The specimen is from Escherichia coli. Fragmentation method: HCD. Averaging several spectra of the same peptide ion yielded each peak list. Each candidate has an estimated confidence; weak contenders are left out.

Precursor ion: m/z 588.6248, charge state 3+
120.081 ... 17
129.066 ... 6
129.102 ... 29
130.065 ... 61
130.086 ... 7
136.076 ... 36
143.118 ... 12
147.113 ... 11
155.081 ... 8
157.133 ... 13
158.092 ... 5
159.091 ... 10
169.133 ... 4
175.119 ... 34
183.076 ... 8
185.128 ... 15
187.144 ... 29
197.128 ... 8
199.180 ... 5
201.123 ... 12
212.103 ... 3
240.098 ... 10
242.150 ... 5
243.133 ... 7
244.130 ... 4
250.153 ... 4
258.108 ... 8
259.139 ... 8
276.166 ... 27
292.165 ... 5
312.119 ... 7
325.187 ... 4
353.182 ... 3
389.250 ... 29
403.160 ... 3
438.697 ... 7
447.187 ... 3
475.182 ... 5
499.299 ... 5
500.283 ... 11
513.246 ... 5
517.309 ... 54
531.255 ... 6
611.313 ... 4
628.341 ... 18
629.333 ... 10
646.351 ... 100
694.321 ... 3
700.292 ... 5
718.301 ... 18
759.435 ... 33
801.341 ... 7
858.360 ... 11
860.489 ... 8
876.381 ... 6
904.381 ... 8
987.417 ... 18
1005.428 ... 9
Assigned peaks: y1 +R = 175.119, y2 +T = 276.166, y3 +I = 389.250, y4 +Q = 517.309, y5 +E = 646.351, y6 +I = 759.435, y7 +T = 860.489, b2 +E(-18.01)A = 183.076, b3 +E = 312.119, b4 +Y = 475.182, b6 +KD = 718.301, b7 +W = 904.381, b8 +T = 1005.428, y1-NH3 = 158.092, y2-NH3 = 259.139, y4-H2O = 499.299, y4-NH3 = 500.283, y4-H2O++ = 250.153, y5-H2O = 628.341, b6-H2O = 700.292, b8-H2O = 987.417, a2 = 155.081, a4 = 447.187, a7 = 876.381, EQ-H2O internal = 240.098, QI internal = 242.150, IE internal = 243.133, KD internal = 244.130, EQ internal = 258.108, YK internal = 292.165, DWT internal = 403.160, KDWT internal = 531.255, immonium Y = 136.076, immonium W = 159.091, y5-H2O isotope = 629.333
First choice: E(-18.01)AEYKDWTIEQITR
How sure: very high, 99%
PTMs: cyclisation to pyroglutamate on E1
Calculated mass: 1762.8526 Da
Explained intensity: 66%
Cleavages seen: 11 of 13
Taxon: Escherichia coli